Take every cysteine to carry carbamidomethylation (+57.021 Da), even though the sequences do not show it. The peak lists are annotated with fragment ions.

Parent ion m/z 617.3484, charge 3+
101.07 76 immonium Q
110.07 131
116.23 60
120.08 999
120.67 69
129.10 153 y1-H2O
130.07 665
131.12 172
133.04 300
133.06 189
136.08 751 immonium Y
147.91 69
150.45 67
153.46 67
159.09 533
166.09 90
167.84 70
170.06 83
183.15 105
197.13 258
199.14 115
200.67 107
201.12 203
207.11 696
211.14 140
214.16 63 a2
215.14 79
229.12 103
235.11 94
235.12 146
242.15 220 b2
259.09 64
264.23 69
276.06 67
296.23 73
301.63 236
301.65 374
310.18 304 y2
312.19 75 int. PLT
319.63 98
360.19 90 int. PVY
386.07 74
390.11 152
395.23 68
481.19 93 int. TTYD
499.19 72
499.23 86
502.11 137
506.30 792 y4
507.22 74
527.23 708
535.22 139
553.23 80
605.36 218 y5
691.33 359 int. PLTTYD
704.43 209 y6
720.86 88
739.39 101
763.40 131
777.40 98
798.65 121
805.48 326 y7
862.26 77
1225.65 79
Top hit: LQPLTTYDITVVPVYK
Confidence: highly likely, 90%
Mods: none; Elemental formula: C88H140N18O25; Monoisotopic mass: 1849.0237 Da; Precursor error: -0.2 ppm; Bonds covered: 6 of 15; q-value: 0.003; Measured neutral mass: 1849.023 Da

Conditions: Sample from Xenopus laevis. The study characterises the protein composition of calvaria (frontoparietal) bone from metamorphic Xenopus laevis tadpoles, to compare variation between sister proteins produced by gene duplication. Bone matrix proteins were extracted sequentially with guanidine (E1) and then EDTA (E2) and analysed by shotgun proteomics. Conditions of this sample: material: calvaria bone (frontoparietal); time: stage NF60 (metamorphic tadpole). Proteins were subjected to digestion with trypsin. Mass spectrometer: Q Exactive HF-X. The software merged each recognised isotope cluster into one peak at charge 1.